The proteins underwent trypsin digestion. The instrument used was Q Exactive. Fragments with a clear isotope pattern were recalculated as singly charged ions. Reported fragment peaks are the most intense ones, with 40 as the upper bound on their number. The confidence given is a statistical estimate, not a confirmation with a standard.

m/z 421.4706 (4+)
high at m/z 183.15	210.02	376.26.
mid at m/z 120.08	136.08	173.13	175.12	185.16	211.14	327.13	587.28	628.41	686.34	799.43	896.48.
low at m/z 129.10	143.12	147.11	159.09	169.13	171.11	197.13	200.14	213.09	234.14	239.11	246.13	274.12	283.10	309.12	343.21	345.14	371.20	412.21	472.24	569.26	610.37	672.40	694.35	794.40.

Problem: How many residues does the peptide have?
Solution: Residue count: 15.

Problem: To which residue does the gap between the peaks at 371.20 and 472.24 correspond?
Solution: Observed 101.04, residue mass 101.05, matched to threonine (T).

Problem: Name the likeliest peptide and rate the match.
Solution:
1. ETNLESLPLVDTHSK [99%]

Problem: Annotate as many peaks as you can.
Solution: y1-18 at 129.10 | y1 at 147.11 | b2-18 at 213.09 | y2 at 234.14 | b3-18 at 327.13 | b3 at 345.14 | y3 at 371.20 | y4 at 472.24 | y6 at 686.34 | y7 at 799.43 | y8 at 896.48

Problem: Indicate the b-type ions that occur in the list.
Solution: b3.

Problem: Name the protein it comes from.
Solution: Vimentin (Vim, P31000), residues 425 to 439.